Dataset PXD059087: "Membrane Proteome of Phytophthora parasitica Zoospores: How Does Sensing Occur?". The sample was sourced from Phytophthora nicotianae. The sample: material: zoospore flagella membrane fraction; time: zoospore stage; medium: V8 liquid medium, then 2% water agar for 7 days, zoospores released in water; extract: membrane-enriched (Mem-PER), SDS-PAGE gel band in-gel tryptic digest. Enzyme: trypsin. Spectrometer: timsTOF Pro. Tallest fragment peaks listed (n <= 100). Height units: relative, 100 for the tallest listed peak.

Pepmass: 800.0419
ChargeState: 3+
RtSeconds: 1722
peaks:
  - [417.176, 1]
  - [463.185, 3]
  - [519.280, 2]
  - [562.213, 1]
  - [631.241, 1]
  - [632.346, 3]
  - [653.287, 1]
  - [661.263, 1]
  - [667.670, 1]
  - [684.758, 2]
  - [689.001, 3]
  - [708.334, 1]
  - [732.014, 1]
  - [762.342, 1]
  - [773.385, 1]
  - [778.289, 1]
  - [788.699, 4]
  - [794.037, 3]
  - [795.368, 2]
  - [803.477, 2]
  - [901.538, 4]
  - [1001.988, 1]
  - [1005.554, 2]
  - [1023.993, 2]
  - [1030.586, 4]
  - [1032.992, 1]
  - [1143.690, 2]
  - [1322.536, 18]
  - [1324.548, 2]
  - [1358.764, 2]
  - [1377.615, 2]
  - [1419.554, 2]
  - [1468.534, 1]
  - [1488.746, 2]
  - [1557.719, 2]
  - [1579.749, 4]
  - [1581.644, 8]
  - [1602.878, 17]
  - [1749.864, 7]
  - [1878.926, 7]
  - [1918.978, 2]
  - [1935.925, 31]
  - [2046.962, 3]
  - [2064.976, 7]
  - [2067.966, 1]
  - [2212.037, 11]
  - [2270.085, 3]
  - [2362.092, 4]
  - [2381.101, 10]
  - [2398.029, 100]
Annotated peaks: {"b4": 463.185, "y4": 519.280, "b6-H2O": 631.241, "y18^3": 689.001, "prec-H2O^3": 794.037, "y8": 901.538, "y18-H2O^2": 1023.993, "y9": 1030.586, "y18^2": 1032.992, "y12": 1358.764, "y15": 1749.864, "y16": 1878.926, "y17": 1935.925, "y18-H2O": 2046.962, "y18": 2064.976, "y19": 2212.037}
Peptide matches: {"EGFEGEM[+15.9949]DETNIEVGIIKEDK": "90%"}
Modified residues: oxidation on M7; Monoisotopic mass: 2397.0894 Da; Backbone bonds with an ion: 9 of 20; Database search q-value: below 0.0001